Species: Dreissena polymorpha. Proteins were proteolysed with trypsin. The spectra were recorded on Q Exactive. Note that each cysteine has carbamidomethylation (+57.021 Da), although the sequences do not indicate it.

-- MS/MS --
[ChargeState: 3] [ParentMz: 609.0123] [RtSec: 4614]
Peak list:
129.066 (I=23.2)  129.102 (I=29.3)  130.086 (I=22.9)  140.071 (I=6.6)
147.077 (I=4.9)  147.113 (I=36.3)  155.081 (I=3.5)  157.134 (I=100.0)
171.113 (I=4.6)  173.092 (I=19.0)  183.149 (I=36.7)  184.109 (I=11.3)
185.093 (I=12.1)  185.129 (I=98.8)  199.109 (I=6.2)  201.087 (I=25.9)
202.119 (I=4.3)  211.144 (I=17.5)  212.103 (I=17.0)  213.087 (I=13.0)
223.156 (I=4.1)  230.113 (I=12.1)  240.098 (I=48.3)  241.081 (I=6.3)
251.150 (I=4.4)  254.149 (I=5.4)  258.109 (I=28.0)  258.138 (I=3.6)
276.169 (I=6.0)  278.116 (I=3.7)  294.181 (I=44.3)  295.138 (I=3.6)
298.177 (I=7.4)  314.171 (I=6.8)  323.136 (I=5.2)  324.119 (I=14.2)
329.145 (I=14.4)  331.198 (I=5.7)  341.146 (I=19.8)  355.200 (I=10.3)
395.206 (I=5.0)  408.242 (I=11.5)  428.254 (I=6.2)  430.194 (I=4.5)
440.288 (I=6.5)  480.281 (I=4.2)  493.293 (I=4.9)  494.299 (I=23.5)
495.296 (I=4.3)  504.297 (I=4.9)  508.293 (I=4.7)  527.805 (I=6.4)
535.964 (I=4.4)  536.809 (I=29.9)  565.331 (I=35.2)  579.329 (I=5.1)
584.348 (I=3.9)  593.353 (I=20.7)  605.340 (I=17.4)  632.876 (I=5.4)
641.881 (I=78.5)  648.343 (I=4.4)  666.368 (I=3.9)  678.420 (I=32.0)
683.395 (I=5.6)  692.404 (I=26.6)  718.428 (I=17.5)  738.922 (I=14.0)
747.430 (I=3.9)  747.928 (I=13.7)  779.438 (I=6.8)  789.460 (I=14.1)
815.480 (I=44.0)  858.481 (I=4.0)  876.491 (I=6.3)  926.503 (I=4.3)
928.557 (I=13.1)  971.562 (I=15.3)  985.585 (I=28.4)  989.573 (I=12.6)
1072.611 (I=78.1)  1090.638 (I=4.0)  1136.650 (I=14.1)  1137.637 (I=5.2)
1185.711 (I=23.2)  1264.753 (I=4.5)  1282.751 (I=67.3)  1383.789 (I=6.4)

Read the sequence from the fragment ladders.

Charge 3+ and m/z 609.0123 put the neutral mass of the precursor at 1824.015 Da.

y ladder as read from the C-terminus, with water plus a proton (19.018) as the base:
y1 147.113: +128.095 = K
y2 294.181: +147.068 = F
y4 494.299: +200.118 = a gap consistent with L/I + S, or T + V
y5 565.331: +71.032 = A
y6 678.420: +113.089 = L/I
y7 815.480: +137.060 = H
y8 928.557: +113.077 = L/I
y9 985.585: +57.028 = G
y10 1072.611: +87.026 = S
y11 1185.711: +113.100 = L/I
y12 1282.751: +97.040 = P
y13 1383.789: +101.038 = T
From the end of the y ladder to the whole peptide (MH+): 441.23 = a gap that this step does not resolve

The b ladder begins at 1.007 (a proton) and is read from the N-terminus:
b2 185.129: +184.122 = a gap consistent with A + L/I
b3 314.171: +129.042 = E

From b 314.171, y 1383.789 and the neutral mass: 128.07 = Q

These singly charged ions give only part of the sequence: {184.122}EQTPLSGLHLA{200.118}FK. Any L could be I.

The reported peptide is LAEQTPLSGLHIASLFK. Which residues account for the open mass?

LA accounts for the 184.122 gap (calc. 184.121).
SL accounts for the 200.118 gap (calc. 200.116).
Peptide mass: 1824.015 Da (calculated).

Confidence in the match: 99%
Peak annotations:
y1-H2O 129.102
y1-NH3 130.086
y1 147.113
a2 157.134
GL internal 171.113
AE-CO internal 173.092
PL-CO internal 183.149
b2 185.129
TP internal 199.109
AE internal 201.087
QT-CO internal 202.119
PL internal 211.144
QT-H2O internal 212.103
LH-CO internal 223.156
QT internal 230.113
EQ-H2O internal 240.098
LH internal 251.150
EQ internal 258.109
y2-H2O 276.169
y2 294.181
PLS internal 298.177
b3 314.171
AEQ internal 329.145
y6-NH3^2 331.198
PLSG internal 355.200
SGLH internal 395.206
y7^2 408.242
AEQT internal 430.194
y9^2 493.293
y4 494.299
y10-H2O^2 527.805
y10^2 536.809
y5 565.331
y11-H2O^2 584.348
y11^2 593.353
PLSGLH internal 605.340
y12-H2O^2 632.876
y12^2 641.881
b13^2 666.368
y6 678.420
y13-H2O^2 683.395
y13^2 692.404
y14-H2O^2 747.430
y14-NH3^2 747.928
y7 815.480
y8 928.557
y9 985.585
y10 1072.611
y11 1185.711
y12-H2O 1264.753
y12 1282.751
y13 1383.789